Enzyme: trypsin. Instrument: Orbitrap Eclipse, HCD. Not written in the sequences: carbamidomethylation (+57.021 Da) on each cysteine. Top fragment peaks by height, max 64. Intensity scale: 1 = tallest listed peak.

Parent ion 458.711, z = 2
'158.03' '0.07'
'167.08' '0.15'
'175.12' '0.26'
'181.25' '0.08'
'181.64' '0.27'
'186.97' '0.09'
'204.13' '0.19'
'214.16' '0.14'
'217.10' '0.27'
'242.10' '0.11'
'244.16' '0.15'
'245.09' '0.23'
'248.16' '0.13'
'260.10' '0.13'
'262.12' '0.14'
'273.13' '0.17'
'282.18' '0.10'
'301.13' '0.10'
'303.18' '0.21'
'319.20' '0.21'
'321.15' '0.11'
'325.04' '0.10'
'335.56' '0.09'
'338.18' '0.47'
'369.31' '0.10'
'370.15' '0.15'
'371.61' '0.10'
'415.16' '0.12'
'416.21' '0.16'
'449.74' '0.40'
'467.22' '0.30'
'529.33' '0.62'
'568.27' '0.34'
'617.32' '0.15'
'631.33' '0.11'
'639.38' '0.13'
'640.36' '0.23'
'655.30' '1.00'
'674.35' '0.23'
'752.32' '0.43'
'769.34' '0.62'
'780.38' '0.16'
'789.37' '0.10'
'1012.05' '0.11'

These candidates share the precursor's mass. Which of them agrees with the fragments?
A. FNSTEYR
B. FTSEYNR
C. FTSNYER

Which one? A, FNSTEYR. Match counts for b and y ions: 7 for A, 2 for B and 3 for C.

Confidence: 0.99
Ion assignments: 175.12 [y1] | 245.09 [b2-NH3] | 262.12 [b2] | 321.15 [a3] | 338.18 [y2] | 467.22 [y3] | 568.27 [y4] | 655.30 [y5] | 752.32 [y6-NH3] | 769.34 [y6]